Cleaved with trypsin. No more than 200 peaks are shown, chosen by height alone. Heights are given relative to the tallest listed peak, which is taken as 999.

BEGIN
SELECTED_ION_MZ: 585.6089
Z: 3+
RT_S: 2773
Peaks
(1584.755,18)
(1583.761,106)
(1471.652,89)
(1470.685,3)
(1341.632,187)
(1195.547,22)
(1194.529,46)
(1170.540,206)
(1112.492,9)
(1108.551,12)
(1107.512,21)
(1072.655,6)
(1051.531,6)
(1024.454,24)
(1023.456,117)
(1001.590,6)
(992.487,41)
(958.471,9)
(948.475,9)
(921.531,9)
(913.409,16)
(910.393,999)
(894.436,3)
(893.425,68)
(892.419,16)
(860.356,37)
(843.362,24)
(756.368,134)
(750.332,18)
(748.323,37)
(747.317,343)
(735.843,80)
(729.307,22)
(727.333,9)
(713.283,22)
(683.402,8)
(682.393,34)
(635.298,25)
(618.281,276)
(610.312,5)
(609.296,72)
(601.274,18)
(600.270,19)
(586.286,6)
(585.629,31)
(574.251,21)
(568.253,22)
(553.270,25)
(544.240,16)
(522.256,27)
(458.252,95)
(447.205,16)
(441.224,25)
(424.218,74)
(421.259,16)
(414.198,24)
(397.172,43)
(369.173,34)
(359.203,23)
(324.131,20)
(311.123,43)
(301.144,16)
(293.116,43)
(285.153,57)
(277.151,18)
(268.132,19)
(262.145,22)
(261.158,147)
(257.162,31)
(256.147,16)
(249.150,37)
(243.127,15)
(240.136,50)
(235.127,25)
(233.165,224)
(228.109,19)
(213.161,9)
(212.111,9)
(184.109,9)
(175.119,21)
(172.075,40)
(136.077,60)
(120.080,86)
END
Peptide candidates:
* GNLEFSDVHFSYPSR - confident
Modified residues: none | Chemical formula: C79H111N21O25 | Precursor mass error: -0.6 ppm | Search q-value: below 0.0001 | Measured neutral mass: 1753.805 Da
Matched peaks:
  120.08 immonium F
  136.08 immonium Y
  172.08 b2
  175.12 y1
  257.16 a3
  268.13 b3-NH3
  285.15 b3
  359.20 y3
  397.17 b4-NH3
  414.20 b4
  544.24 b5-NH3
  609.30 y5
  727.33 y12-NH3++
  735.84 y12++
  756.37 y6
  893.43 y7
  894.44 y7 13C
  992.49 y8
  1107.51 y9
  1194.53 y10
  1341.63 y11
  1470.69 y12
  1583.76 y13
  1584.76 y13 13C